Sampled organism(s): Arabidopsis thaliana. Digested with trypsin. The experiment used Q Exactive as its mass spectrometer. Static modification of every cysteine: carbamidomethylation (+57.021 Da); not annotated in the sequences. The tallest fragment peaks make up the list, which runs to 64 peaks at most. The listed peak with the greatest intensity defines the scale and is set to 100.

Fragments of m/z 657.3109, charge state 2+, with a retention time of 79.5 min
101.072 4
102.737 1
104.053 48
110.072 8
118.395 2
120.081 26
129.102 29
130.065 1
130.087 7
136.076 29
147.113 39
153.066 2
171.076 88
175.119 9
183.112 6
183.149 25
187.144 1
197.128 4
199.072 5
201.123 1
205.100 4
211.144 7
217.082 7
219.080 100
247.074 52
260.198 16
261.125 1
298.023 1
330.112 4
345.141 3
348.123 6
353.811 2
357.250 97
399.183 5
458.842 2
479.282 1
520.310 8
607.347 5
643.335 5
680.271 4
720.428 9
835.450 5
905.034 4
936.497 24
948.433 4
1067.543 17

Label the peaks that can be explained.
147.113	y1+ +K
260.198	y2+ +L
357.250	y3+ +P
520.310	y4+ +Y
607.347	y5+ +S
720.428	y6+ +L
835.450	y7+ +D
936.497	y8+ +T
1067.543	y9+ +M
247.074	b2+ +DM
129.102	y1-H2O+
130.087	y1-NH3+
219.080	a2+
183.112	int(LS-H2O)
183.149	int(PL-CO)
199.072	int(TD-H2O)
201.123	int(LS)
211.144	int(PL)
217.082	int(TD)
261.125	int(YP)
330.112	int(MTD-H2O)
348.123	int(MTD)
104.053	immonium M
136.076	immonium Y

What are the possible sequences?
{"DMMTDLSYPLK": "99%"}

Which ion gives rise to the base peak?
mz=219.080; ion=a2+; description=the first 2 residues (DM), charge 1+, minus CO

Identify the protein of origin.
Putative lipid phosphate phosphatase 3, chloroplastic (LPP3, Q8LFD1), residues 102 to 112; the same sequence is also encoded elsewhere (other genes: 2).

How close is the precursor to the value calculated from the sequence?
Referenced to the computed m/z of 657.3094, the error is +2.2 ppm.

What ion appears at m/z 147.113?
m/z 147.113 is due to y1+, that is, the last residue (K), charge 1+.